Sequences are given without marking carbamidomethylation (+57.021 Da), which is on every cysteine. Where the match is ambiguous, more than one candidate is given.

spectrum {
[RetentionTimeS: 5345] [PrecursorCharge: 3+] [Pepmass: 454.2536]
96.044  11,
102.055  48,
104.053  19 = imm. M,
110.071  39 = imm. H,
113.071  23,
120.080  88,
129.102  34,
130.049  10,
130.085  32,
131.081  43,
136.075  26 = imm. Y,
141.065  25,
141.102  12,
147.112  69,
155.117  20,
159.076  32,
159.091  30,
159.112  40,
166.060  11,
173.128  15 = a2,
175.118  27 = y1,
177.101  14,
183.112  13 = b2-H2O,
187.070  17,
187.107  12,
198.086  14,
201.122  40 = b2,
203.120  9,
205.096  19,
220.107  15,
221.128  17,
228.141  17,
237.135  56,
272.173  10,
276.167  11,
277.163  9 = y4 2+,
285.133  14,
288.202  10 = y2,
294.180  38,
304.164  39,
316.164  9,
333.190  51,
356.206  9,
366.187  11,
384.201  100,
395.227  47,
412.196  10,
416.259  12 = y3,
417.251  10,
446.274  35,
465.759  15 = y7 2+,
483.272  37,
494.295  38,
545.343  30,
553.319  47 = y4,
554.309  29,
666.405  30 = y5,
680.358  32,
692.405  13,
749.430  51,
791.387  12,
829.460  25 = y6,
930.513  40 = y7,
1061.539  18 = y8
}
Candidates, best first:
* LSVMTYLHQLR	99%
Modified residues: none
Elemental formula: C61H101N17O16S
Precursor mass error: +4.2 ppm
Explained intensity: 22%
Source protein: EH domain-binding protein 1-like protein 1,EH domain-binding protein 1 (MEDL_37971, A0A8S3T1M5)
Protein's organism: Mytilus edulis
Measured neutral mass: 1359.739 Da
Order taken from the database: L1-S2

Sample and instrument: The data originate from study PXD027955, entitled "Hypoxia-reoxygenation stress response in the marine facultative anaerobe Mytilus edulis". The sample analysed here came from Mytilus edulis. Recorded for this sample: material: digestive gland mitochondria; extract: phosphoprotein enrichment; treatment: hypoxia-reoxygenation (10 min anoxia, 15 min reoxygenation). Protease: trypsin. Spectra from Q Exactive.